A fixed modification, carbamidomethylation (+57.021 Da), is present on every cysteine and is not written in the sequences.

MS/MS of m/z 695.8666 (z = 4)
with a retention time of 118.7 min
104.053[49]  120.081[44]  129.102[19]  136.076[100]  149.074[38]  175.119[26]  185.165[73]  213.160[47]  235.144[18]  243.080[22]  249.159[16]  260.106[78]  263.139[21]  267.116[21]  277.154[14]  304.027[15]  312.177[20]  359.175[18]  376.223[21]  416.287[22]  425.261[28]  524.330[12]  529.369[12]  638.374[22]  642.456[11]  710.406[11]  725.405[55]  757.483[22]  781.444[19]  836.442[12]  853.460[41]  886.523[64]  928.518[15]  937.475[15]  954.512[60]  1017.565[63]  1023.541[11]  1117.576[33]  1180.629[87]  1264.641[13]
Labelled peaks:
mz,ion
175.12,y(1)
312.18,y(2)
425.26,y(3)
524.33,y(4)
638.37,y(5)
725.41,y(6)
853.46,y(7)
954.51,y(8)
1117.58,y(9)
1264.64,y(10)
260.11,b(2)
359.18,b(3)
836.44,y(7)-NH3
243.08,b(2)-NH3
185.17,VL-CO internal
213.16,VL internal
235.14,VY-CO internal
249.16,YL-CO internal
263.14,VY internal
277.15,YL internal
376.22,VYL internal
710.41,PLKEIE internal
104.05,imm M
120.08,imm F
136.08,imm Y
Ranked matches:
#1 MQVYLTPLKEIEAFYTQSNVLHR (prob. 0.99)
Theoretical neutral mass: 2779.4367 Da | Matched intensity: 66% | Bond coverage: 12 of 22 | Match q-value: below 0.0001 | Protein: Adenylate kinase (adk, A0AAI8MM36) | Location: 146-168

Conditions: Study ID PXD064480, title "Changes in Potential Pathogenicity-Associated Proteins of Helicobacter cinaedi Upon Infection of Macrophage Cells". Source organism: Helicobacter cinaedi CCUG 18818 = ATCC BAA-847. Sample details: strain: ATCC BAA-847. Proteins were digested with trypsin. MS used: Q Exactive HF.